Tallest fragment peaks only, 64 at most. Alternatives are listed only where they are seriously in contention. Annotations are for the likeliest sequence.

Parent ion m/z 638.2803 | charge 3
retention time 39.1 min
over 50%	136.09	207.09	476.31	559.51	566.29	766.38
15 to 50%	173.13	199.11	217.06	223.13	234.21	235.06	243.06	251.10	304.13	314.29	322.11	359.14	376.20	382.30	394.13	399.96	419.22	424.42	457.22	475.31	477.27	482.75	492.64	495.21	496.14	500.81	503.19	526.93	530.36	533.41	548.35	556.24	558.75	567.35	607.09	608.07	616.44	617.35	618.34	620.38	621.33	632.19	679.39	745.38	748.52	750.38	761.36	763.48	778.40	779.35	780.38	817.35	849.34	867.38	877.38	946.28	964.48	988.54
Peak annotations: y5 (566.29), y7 (766.38), a2 (207.09), imm(Y) (136.09), b2 (235.06), y3 (394.13), y4 (495.21), y9 (964.48), y6 or y12++ (679.39), y9++ (482.75), b3 (322.11), y8 (867.38), y5 13C (567.35), b3-H2O (304.13), b2-H2O or y2-NH3 (217.06), b5 (556.24), a4 (457.22), b8++ (475.31), y2 (234.21)
Top candidate: AYSYAYDDPTSIATC[Carbamidomethyl]SK
Confidence: 0.99
Calculated mass: 1911.8197 Da; Mass error: -0.3 ppm; Share of listed intensity explained: 40%

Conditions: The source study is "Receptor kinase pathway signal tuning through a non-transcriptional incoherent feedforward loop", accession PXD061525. The origin of the sample is Arabidopsis thaliana. Digestion of the proteins employed trypsin. The data come from Orbitrap Fusion. Expect fragment mass errors of up to 0.5 m/z.